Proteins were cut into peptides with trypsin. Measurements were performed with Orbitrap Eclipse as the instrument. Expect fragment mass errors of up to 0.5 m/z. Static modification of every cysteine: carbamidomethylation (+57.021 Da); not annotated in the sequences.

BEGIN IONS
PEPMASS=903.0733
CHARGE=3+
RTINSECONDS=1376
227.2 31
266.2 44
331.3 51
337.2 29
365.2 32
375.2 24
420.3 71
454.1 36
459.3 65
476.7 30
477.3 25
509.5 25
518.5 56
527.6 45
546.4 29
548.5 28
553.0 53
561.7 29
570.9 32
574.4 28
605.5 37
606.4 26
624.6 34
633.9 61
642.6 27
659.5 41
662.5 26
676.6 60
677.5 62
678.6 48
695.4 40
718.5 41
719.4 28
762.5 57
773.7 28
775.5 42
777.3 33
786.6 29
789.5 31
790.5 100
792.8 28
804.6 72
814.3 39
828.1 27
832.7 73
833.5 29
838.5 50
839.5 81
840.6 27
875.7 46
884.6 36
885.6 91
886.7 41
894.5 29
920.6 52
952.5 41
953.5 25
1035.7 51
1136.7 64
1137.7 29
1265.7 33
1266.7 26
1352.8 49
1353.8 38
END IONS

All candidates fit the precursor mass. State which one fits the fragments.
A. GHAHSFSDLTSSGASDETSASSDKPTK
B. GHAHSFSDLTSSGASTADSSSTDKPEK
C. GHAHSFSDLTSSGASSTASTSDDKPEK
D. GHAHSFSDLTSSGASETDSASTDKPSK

(D)
Matched b and y fragment ions: 18 for A, 15 for B, 15 for C and 24 for D.

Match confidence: firm
Peak labels: b8 at 839.5, b8 2+ at 420.3, y4 at 459.3, y11 at 1136.7, y7 at 762.5, y9 at 920.6, y10 at 1035.7, y3 at 331.3, y25 3+ at 838.5, y13 at 1352.8, b10 2+ at 527.6, b3 at 266.2, b9 at 952.5, y13 isotope at 1353.8, y12 at 1265.7, b11 2+ at 570.9, b16 2+ at 786.6, y11 isotope at 1137.7, b18 2+ at 894.5, y5 at 574.4, y17 2+ or b17-H2O 2+ at 828.1, b8 isotope at 840.6, y12 isotope at 1266.7, b9 isotope at 953.5